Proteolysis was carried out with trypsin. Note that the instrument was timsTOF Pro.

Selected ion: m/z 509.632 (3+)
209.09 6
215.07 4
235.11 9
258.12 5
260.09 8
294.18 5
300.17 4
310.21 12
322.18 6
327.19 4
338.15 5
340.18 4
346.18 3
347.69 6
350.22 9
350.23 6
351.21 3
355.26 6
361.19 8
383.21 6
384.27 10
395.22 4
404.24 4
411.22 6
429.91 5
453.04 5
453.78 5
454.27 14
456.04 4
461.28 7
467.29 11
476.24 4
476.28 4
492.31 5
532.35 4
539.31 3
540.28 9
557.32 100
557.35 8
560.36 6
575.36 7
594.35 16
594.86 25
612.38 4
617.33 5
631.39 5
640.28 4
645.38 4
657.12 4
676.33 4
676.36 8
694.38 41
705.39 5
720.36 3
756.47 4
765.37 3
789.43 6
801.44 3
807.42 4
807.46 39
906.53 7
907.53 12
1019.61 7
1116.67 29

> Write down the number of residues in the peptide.
13 residues.

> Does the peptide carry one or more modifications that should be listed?
None to report.

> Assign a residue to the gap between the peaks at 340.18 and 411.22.
The difference is 71.04, which corresponds to alanine (A), residue mass 71.04.

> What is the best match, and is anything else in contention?
  EPIAPIVIHPVWR	very strong

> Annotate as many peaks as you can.
209.09 b2-H2O+, 310.21 int. PIV, 322.18 b3-H2O+, 340.18 b3+, 347.69 y5++, 350.22 int. VIH, 361.19 y2+, 404.24 y6++, 411.22 b4+, 453.78 y7++, 539.31 y4-H2O+, 557.32 y4+, 560.36 int. PIVIH, 594.35 y10++, 694.38 y5+, 807.46 y6+, 906.53 y7+, 1019.61 y8+, 1116.67 y9+

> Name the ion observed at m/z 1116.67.
The peak at m/z 1116.67 is the ion y9+, which here means the last 9 residues (PIVIHPVWR), charge 1+.